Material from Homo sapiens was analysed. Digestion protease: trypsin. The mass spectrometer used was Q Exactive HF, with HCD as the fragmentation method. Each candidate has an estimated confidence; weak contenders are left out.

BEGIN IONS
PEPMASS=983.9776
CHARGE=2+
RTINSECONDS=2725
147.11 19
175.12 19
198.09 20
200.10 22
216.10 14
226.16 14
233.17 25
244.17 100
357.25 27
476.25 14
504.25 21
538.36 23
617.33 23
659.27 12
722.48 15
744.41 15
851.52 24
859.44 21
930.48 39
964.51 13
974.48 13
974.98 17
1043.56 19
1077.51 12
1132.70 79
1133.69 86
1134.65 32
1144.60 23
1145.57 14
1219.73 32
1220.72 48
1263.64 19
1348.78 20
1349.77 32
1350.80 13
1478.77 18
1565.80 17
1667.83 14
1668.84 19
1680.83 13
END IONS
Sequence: FLDGNEM[Oxidation]TLADC[Carbamidomethyl]NLLPK [very strong]
Modifications: oxidation on M7 and carbamidomethylation on C12; Mass error: +11.7 ppm; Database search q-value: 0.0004; Protein match: Chloride intracellular channel protein 4 (CLIC4, Q9Y696); Position in protein: 178-194; Organism: Homo sapiens; Neutral mass: 1965.941 Da; Order taken from the database: F1-M7, C12-L14
Assignments:
147.11	y1 +K
244.17	y2 +P
357.25	y3 +L
744.41	y6 +C[Carbamidomethyl]NL
859.44	y7 +D
930.48	y8 +A
1043.56	y9 +L
1144.60	y10 +T
659.27	b6-NH3
233.17	a2
974.98	precursor-H2O^2